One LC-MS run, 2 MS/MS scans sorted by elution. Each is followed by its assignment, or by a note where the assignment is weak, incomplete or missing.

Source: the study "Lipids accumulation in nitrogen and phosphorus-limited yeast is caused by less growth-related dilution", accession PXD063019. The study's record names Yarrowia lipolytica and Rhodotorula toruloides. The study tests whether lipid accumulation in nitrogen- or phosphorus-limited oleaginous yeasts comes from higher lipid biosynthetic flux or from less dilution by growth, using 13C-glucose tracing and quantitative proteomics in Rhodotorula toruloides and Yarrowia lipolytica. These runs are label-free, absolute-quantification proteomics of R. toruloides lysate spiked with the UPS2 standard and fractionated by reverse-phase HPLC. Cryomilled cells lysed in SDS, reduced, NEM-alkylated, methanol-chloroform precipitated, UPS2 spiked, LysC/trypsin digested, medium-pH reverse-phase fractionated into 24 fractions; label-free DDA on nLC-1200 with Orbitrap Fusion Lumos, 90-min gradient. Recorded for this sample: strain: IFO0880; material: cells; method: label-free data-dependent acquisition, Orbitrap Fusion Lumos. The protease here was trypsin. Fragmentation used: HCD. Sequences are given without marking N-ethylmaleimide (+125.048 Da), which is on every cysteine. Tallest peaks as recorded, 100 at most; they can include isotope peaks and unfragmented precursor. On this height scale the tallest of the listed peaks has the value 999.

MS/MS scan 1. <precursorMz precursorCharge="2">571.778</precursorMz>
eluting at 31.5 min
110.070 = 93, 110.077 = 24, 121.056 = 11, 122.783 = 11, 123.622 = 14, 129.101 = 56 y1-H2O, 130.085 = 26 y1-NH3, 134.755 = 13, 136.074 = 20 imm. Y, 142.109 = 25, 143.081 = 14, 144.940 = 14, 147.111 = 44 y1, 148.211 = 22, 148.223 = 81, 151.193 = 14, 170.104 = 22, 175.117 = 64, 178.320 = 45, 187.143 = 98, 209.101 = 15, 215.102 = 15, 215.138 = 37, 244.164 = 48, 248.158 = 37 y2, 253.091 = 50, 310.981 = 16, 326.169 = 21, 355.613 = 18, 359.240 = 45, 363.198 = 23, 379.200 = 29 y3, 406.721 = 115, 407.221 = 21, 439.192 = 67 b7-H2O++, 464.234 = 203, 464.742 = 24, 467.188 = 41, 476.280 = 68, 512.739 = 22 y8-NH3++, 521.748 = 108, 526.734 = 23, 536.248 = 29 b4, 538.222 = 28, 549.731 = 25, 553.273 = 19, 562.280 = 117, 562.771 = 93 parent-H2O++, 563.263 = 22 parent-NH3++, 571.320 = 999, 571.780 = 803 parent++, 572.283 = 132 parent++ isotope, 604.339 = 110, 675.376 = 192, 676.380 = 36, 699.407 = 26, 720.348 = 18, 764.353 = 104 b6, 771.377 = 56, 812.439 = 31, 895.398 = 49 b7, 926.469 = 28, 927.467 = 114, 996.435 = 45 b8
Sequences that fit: {"TRYDIDMTK": "95%"}
Modifications: none | Bond coverage: 4 of 8 | Neutral mass: 1141.541 Da | Specificity: one end was not made by the enzyme | Stretches of unproven order: T1-D4, I5-D6

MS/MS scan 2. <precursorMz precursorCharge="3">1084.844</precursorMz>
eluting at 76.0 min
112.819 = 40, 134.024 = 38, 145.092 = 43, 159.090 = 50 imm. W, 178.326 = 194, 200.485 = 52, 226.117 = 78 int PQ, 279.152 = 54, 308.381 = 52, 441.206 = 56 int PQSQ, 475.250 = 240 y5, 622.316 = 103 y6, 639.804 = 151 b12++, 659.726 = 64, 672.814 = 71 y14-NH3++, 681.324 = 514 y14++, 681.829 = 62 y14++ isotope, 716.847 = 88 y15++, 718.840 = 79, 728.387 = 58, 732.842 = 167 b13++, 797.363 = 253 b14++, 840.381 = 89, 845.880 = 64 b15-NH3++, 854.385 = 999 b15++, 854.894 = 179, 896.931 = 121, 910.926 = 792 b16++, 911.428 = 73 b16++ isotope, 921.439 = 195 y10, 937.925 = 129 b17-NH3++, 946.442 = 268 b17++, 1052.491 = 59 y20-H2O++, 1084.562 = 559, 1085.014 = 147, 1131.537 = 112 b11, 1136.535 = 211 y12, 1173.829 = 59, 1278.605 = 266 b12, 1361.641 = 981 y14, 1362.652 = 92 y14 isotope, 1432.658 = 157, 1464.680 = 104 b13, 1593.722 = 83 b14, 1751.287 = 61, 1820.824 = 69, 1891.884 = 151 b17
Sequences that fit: {"FN[-17.0265]GGGHINHTLFWENLAPQSQGGGQFPSSGK": "20%", "FNGGGHIN[-17.0265]HTLFWENLAPQSQGGGQFPSSGK": "20%"}
Neutral mass: 3251.510 Da